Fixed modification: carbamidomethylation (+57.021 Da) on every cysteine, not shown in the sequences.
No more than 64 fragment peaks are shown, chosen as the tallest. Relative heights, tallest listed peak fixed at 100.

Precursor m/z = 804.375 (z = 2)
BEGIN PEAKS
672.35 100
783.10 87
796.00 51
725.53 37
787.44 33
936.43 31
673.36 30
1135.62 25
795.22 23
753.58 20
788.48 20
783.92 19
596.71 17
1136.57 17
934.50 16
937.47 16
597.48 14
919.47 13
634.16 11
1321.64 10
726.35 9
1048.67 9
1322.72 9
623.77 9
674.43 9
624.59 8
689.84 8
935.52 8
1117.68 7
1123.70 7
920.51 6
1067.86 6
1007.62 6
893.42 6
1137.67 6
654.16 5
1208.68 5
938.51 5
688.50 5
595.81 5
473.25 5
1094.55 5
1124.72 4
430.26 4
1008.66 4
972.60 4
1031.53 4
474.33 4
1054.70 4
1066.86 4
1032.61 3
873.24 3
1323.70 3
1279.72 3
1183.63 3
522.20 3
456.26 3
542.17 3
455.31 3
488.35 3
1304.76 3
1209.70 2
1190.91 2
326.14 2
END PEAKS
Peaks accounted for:
ion	m/z
y4	474.33
y6	672.35
y7	787.44
y8	934.50
y9	1048.67
y10	1135.62
y11	1321.64
y12++	725.53
b3	473.25
b7	936.43
y9-NH3	1031.53
b3-H2O	455.31
b7-NH3	919.47
prec-H2O++	795.22
y6 isotope	673.36
y7 isotope	788.48
b7-NH3 isotope	920.51
y8 isotope	935.52
b7 isotope	937.47
y10 isotope	1136.57
y11 isotope	1322.72
Putative IDs:
#1 (carb)-DKWSNFDPTGLER: probable
Modifications: carbamylation on the N-terminus; Elemental formula: C70H102N20O24; Intensity explained: 52%; Bonds covered: 8 of 12; Stretches of unproven order: P8-T9, G10-R13

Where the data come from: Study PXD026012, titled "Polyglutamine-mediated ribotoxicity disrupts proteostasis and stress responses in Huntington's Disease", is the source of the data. The study's record names Homo sapiens and Mus musculus. Experimental condition: method: CID, ion trap MS/MS peak list (MaxQuant). Peptides were generated by digestion with trypsin. The fragment scans are low resolution (about ±0.5 m/z).